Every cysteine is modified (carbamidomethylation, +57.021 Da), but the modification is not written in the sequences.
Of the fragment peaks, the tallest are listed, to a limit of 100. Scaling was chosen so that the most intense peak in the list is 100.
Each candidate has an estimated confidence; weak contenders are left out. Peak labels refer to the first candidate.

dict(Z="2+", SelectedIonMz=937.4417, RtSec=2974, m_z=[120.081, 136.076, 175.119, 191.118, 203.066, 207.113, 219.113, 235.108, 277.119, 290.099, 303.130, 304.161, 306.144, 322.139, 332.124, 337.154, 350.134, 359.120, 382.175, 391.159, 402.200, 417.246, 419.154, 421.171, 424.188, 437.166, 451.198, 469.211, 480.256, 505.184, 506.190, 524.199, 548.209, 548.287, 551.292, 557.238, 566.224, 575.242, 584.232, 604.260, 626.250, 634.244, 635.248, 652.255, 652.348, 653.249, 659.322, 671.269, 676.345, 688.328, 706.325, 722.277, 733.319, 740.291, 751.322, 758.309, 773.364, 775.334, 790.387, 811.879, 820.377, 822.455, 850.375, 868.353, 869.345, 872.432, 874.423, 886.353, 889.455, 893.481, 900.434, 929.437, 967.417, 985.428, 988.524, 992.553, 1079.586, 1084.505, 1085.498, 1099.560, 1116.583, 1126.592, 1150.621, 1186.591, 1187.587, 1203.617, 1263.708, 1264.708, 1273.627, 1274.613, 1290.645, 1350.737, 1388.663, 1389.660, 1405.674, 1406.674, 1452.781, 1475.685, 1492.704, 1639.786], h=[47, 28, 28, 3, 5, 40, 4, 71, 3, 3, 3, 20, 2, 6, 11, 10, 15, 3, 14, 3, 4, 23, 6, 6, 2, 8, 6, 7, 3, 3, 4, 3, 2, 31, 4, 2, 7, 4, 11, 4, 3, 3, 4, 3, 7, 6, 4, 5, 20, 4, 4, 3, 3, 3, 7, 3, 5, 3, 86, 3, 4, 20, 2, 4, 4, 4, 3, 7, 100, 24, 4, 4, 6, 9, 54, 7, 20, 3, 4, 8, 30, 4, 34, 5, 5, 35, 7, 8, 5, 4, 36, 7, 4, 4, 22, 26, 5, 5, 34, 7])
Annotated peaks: immonium F = 120.081; immonium Y = 136.076; y(1) = 175.119; int(AF-CO) = 191.118; int(SN[+0.9840]) = 203.066; a(2) = 207.113; int(AF) = 219.113; b(2) = 235.108; int(SN[+0.9840]S) = 290.099; int(SSQ) = 303.130; y(2) = 304.161; int(AFS) = 306.144; int(FSN[+0.9840]-H2O) = 332.124; int(FSN[+0.9840]) = 350.134; b(3) = 382.175; int(SSQV) = 402.200; y(3) = 417.246; int(AFSN[+0.9840]) = 421.171; int(FSN[+0.9840]S) = 437.166; b(4)-H2O = 451.198; b(4) = 469.211; y(4) = 548.287; b(5)-H2O = 566.224; b(5) = 584.232; b(6)-H2O = 653.249; y(5)-NH3 = 659.322; b(6) = 671.269; y(5) = 676.345; b(7)-H2O = 740.291; y(6)-NH3 = 773.364; y(6) = 790.387; y(14)-NH3++ = 811.879; b(8)-H2O = 868.353; y(7)-NH3 = 872.432; b(8) = 886.353; y(7) = 889.455; b(9)-H2O = 967.417; b(9) = 985.428; y(8) = 988.524; b(10) = 1084.505; y(9)-NH3 = 1099.560; y(9) = 1116.583; y(10)-NH3 = 1186.591; y(10)-NH3 M+1 = 1187.587; y(10) = 1203.617; y(11)-NH3 = 1273.627; y(11) = 1290.645; y(12) = 1405.674; y(12) M+1 = 1406.674; y(13)-NH3 = 1475.685; y(13) = 1492.704; y(14) = 1639.786
Candidate peptides:
- YAFSN[+0.9840]SSQVVNQMLER: 99%
Theoretical neutral mass: 1872.8676 Da | Explained intensity: 77% | Bonds covered: 14 of 15 | Source protein: Aldehyde dehydrogenase family 3 member B2 (ALDH3B2, P48448) | Residues: 284-299 | Protein's organism: Homo sapiens | Order not fixed by the main ion series: Y1-A2

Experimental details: Organism(s): Homo sapiens. For these spectra the fragmentation method was HCD.